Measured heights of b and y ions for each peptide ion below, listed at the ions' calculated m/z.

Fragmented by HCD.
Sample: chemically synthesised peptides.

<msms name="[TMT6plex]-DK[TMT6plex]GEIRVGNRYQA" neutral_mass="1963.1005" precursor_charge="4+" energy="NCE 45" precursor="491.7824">
<mzs>218.1135 345.1971 351.7312 380.2419 381.1768 386.5729 438.6029 444.7632 476.6172 501.3052 538.8016 540.6442 583.0054 631.8336 651.3209 708.3423 714.4222 807.4108 888.5191</mzs>
<intensities>4.0 23.0 9.0 27.0 1.0 11.0 4.0 100.0 18.0 13.0 25.0 6.0 4.0 3.0 2.0 16.0 6.0 12.0 1.0</intensities>
<assignment>"y2" "b1" "b2 2+" "b3 2+" "y3" "b6 3+" "b8 3+" "b4 2+" "b9 3+" "b5 2+" "y9 2+" "y12 3+" "b11 3+" "y11 2+" "y5" "y6" "b9 2+" "y7" "b4"</assignment>
</msms>

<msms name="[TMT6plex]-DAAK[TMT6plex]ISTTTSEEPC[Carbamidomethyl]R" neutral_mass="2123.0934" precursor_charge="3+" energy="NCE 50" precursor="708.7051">
<mzs>175.1190 335.1496 345.1971 416.2343 422.7683 432.2024 479.3103 487.2714 522.8263 561.2449 573.3502 623.8740 674.3978 690.2875 777.3196 844.5293 878.3672 979.4149 1080.4626 1167.4946 1280.5787</mzs>
<intensities>89.0 9.0 100.0 47.0 37.0 73.0 10.0 34.0 10.0 11.0 6.0 3.0 2.0 2.0 5.0 3.0 2.0 2.0 2.0 3.0 1.0</intensities>
<assignment>"y1" "y2" "b1" "b2" "b4 2+" "y3" "b5 2+" "b3" "b6 2+" "y4" "b7 2+" "b8 2+" "b9 2+" "y5" "y6" "b4" "y7" "y8" "y9" "y10" "y11"</assignment>
</msms>

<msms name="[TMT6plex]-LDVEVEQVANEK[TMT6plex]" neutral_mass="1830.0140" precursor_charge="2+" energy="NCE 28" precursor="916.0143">
<mzs>343.2543 376.2757 458.2812 505.3183 557.3496 619.3613 686.3922 690.3984 785.4606 789.4668 914.5032 917.5254 1042.5618 1046.5680 1141.6302 1145.6364 1212.6674 1274.6790 1326.7102 1373.7474 1455.7528 1488.7743</mzs>
<intensities>35.3 64.7 100.0 23.5 29.4 29.4 64.7 47.1 41.2 41.2 35.3 29.4 17.7 41.2 23.5 29.4 17.7 35.3 17.7 47.1 29.4 29.4</intensities>
<assignment>"b1" "y1" "b2" "y2" "b3" "y3" "b4" "y4" "b5" "y5" "b6" "y6" "b7" "y7" "b8" "y8" "b9" "y9" "b10" "y10" "b11" "y11"</assignment>
</msms>

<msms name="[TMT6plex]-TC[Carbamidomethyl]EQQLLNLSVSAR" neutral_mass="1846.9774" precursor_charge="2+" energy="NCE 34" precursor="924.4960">
<mzs>175.1190 246.1561 331.2179 333.1881 432.2565 491.2485 519.2885 620.2911 632.3726 746.4155 748.3497 859.4996 876.4083 972.5837 989.4924 1100.6422 1102.5764 1216.6194 1228.7008 1329.7034 1357.7434 1416.7355 1517.7740</mzs>
<intensities>100.0 20.0 69.0 40.0 20.0 44.0 39.0 71.0 29.0 42.0 54.0 48.0 93.0 33.0 69.0 21.0 38.0 23.0 31.0 10.0 9.0 4.0 13.0</intensities>
<assignment>"y1" "y2" "b1" "y3" "y4" "b2" "y5" "b3" "y6" "y7" "b4" "y8" "b5" "y9" "b6" "y10" "b7" "b8" "y11" "b9" "y12" "b10" "y13"</assignment>
</msms>

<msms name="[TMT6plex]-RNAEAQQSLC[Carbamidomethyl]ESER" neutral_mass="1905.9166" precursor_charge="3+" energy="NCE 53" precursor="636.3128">
<mzs>175.1190 193.6393 250.6608 286.1793 304.1616 350.7006 386.2192 386.2713 391.1936 450.2485 514.2778 520.2361 557.7938 571.3514 680.2668 700.3940 771.4311 793.3509 880.3829 899.4896 1008.4415</mzs>
<intensities>100.0 22.0 24.0 9.0 11.0 62.0 18.0 16.0 36.0 33.0 23.0 13.0 7.0 8.0 19.0 34.0 17.0 8.0 7.0 9.0 2.0</intensities>
<assignment>"y1" "b1 2+" "b2 2+" "b3 2+" "y2" "b4 2+" "b5 2+" "b1" "y3" "b6 2+" "b7 2+" "y4" "b8 2+" "b3" "y5" "b4" "b5" "y6" "y7" "b6" "y8"</assignment>
</msms>

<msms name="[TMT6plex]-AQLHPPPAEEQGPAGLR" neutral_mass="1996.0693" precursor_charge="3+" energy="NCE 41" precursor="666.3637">
<mzs>175.1190 288.2030 301.2073 340.2081 345.2245 388.7345 416.2616 429.2659 513.3143 542.3500 562.7884 570.3358 611.3148 659.8411 679.4089 698.3944 827.4370 956.4796 1027.5167 1124.5695 1221.6222 1318.6750</mzs>
<intensities>10.0 1.0 19.0 18.0 3.0 4.0 1.0 100.0 7.0 92.0 13.0 15.0 27.0 2.0 27.0 13.0 11.0 9.0 11.0 32.0 15.0 4.0</intensities>
<assignment>"y1" "y2" "b1" "b4 2+" "y3" "b5 2+" "y4" "b2" "y5" "b3" "y11 2+" "y6" "y12 2+" "y13 2+" "b4" "y7" "y8" "y9" "y10" "y11" "y12" "y13"</assignment>
</msms>

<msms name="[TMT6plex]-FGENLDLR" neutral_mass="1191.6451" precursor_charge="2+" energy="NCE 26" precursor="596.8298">
<mzs>175.1190 288.2030 377.2386 563.3027 630.3569 677.3456 790.4297 816.4210 905.4566 1018.5406</mzs>
<intensities>5.0 100.0 3.0 3.0 2.0 3.0 2.0 2.0 85.0 3.0</intensities>
<assignment>"y1" "y2" "b1" "b3" "y5" "b4" "b5" "y7" "b6" "b7"</assignment>
</msms>

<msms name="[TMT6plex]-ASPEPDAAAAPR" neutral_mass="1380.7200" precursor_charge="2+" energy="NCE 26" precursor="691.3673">
<mzs>175.1190 272.1717 301.2073 388.2393 449.2249 541.2673 556.3202 614.3347 768.3999 826.4144 968.4886 994.4952 1039.5258 1081.5272 1110.5629</mzs>
<intensities>3.0 7.0 25.0 43.0 3.0 3.0 100.0 33.0 43.0 81.0 3.0 39.0 4.0 24.0 17.0</intensities>
<assignment>"y1" "y2" "b1" "b2" "y9 2+" "y11 2+" "y6" "b4" "y8" "b6" "b8" "y10" "b9" "y11" "b10"</assignment>
</msms>

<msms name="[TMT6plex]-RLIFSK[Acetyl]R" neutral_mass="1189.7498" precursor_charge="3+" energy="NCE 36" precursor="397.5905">
<mzs>175.1190 193.6393 216.6319 250.1813 290.1661 306.7234 345.2245 380.2576 386.2713 423.7736 432.2565 499.3554 508.8264 579.3250 612.4395 692.4090 805.4930 846.5399</mzs>
<intensities>36.0 33.0 2.0 5.0 5.0 5.0 13.0 11.0 5.0 29.0 64.0 5.0 12.0 100.0 2.0 18.0 13.0 5.0</intensities>
<assignment>"y1" "b1 2+" "y3 2+" "b2 2+" "y4 2+" "b3 2+" "y2" "b4 2+" "b1" "b5 2+" "y3" "b2" "b6 2+" "y4" "b3" "y5" "y6" "b5"</assignment>
</msms>